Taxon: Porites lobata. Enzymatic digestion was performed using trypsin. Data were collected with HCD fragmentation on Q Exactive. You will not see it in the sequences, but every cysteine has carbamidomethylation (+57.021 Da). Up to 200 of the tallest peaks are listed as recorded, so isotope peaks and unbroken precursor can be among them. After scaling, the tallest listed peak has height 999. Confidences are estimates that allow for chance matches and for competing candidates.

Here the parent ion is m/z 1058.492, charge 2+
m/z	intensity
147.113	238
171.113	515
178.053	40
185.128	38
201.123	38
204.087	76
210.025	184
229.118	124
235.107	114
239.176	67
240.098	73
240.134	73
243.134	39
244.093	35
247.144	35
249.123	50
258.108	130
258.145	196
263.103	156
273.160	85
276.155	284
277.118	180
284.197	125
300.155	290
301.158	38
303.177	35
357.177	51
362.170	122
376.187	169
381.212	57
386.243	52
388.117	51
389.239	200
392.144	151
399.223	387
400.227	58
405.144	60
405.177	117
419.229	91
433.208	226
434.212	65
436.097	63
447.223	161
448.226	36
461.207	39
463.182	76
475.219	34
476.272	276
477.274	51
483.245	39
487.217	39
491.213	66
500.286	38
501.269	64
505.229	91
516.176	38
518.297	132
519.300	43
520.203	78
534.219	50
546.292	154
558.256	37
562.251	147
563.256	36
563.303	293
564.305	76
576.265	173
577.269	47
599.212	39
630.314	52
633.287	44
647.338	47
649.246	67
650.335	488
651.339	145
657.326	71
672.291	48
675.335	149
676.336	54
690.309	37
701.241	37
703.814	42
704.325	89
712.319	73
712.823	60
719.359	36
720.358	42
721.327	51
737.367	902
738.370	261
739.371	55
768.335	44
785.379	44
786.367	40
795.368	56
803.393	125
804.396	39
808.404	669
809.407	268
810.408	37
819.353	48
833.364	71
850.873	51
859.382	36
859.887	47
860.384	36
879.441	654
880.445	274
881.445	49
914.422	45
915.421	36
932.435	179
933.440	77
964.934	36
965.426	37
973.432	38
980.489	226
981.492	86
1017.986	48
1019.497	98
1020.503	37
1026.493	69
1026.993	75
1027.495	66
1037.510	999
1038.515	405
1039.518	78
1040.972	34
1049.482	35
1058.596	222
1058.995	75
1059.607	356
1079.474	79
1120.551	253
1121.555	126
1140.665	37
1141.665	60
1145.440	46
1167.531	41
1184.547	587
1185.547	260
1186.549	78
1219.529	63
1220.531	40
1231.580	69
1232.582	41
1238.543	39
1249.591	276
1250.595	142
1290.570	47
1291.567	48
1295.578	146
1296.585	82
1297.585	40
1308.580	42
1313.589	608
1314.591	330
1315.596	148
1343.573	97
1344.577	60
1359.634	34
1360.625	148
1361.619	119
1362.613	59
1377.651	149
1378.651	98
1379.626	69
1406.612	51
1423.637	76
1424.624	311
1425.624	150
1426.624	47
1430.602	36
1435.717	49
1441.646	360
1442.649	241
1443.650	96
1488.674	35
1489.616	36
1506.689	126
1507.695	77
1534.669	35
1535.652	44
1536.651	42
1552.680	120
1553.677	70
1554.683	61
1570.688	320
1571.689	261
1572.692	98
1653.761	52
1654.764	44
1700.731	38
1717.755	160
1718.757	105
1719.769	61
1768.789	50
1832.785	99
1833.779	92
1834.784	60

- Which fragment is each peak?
  147.11 [y1] | 276.16 [y2] | 389.24 [y3] | 476.27 [y4] | 563.30 [y5] | 650.34 [y6] | 737.37 [y7] | 808.40 [y8] | 879.44 [y9] | 980.49 [y10] | 1037.51 [y11] | 1184.55 [y12] | 1313.59 [y13] | 1441.65 [y14] | 721.33 [y14 2+] | 1570.69 [y15] | 1717.76 [y16] | 859.38 [y16 2+] | 1832.79 [y17] | 973.43 [y18 2+] | 171.11 [b2] | 284.20 [b3] | 399.22 [b4] | 546.29 [b5] | 675.34 [b6] | 803.39 [b7] | 932.44 [b8] | 1079.47 [b9] | 1308.58 [b12] | 1379.63 [b13] | 258.15 [y2-H2O] | 719.36 [y7-H2O] | 1019.50 [y11-H2O] | 1120.55 [y12-CH4SO] | 1249.59 [y13-CH4SO] | 1295.58 [y13-H2O] | 1377.65 [y14-CH4SO] | 1423.64 [y14-H2O] | 1424.62 [y14-NH3] | 712.32 [y14-H2O 2+] | 1506.69 [y15-CH4SO] | 1552.68 [y15-H2O] | 1653.76 [y16-CH4SO] | 1700.73 [y16-NH3] | 850.87 [y16-NH3 2+] | 1768.79 [y17-CH4SO] | 964.93 [y18-NH3 2+] | 381.21 [b4-H2O] | 657.33 [b6-H2O] | 785.38 [b7-H2O] | 786.37 [b7-NH3] | 914.42 [b8-H2O] | 1219.53 [b11-H2O] | 1290.57 [b12-H2O] | 518.30 [a5] | 647.34 [a6] | 1026.49 [precursor-CH4SO 2+] | 1049.48 [precursor-H2O 2+] | 185.13 [AL internal] | 201.12 [SL internal] | 229.12 [LD internal] | 235.11 [DF-CO internal] | 240.10 [EQ-H2O internal] | 243.13 [LE internal] | 249.12 [FE-CO internal] | 258.11 [EQ internal] | 263.10 [DF internal] | 277.12 [FE internal] | 300.16 [ALD internal] | 376.19 [LDF internal] | 392.14 [DFE internal] | 405.14 [QEM(ox) internal] | 405.18 [FEQ internal] | 447.22 [ALDF internal] | 505.23 [LDFE internal] | 520.20 [DFEQ internal] | 534.22 [FEQE internal] | 301.16 [ALD internal M+1] | 400.23 [b4 M+1] | 448.23 [ALDF internal M+1] | 477.27 [y4 M+1] | 519.30 [a5 M+1] | 564.31 [y5 M+1] | 651.34 [y6 M+1] | 676.34 [b6 M+1] | 712.82 [y14-H2O 2+ M+1] | 738.37 [y7 M+1] | 739.37 [y7 M+2] | 804.40 [b7 M+1] | 809.41 [y8 M+1] | 810.41 [y8 M+2] | 859.89 [y16 2+ M+1] | 860.38 [y16 2+ M+2] | 880.45 [y9 M+1] | 881.45 [y9 M+2] | 915.42 [b8-H2O M+1] | 933.44 [b8 M+1] | 981.49 [y10 M+1] | 1020.50 [y11-H2O M+1] | 1026.99 [precursor-CH4SO 2+ M+1] | 1027.50 [precursor-CH4SO 2+ M+2] | 1038.52 [y11 M+1] | 1039.52 [y11 M+2] | 1121.56 [y12-CH4SO M+1] | 1185.55 [y12 M+1] | 1186.55 [y12 M+2] | 1220.53 [b11-H2O M+1] | 1250.60 [y13-CH4SO M+1] | 1291.57 [b12-H2O M+1] | 1296.59 [y13-H2O M+1] | 1297.59 [y13-H2O M+2] | 1314.59 [y13 M+1] | 1315.60 [y13 M+2] | 1378.65 [y14-CH4SO M+1] | 1425.62 [y14-NH3 M+1] | 1426.62 [y14-NH3 M+2] | 1442.65 [y14 M+1] | 1443.65 [y14 M+2] | 1507.70 [y15-CH4SO M+1] | 1553.68 [y15-H2O M+1] | 1554.68 [y15-H2O M+2] | 1571.69 [y15 M+1] | 1572.69 [y15 M+2] | 1654.76 [y16-CH4SO M+1] | 1718.76 [y16 M+1] | 1719.77 [y16 M+2] | 1833.78 [y17 M+1] | 1834.78 [y17 M+2]

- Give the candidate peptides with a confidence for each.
  VALDFEQEM(ox)GTAASSSSLEK
Confidence in the match: near certain
Alternative assignments: -

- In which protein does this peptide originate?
  Beta-actin (PLOB_00043552, A0ABN8PJ18), residues 220 to 239.

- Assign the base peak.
  For m/z 1037.510, the assignment is y11: the last 11 residues (GTAASSSSLEK), charge 1+.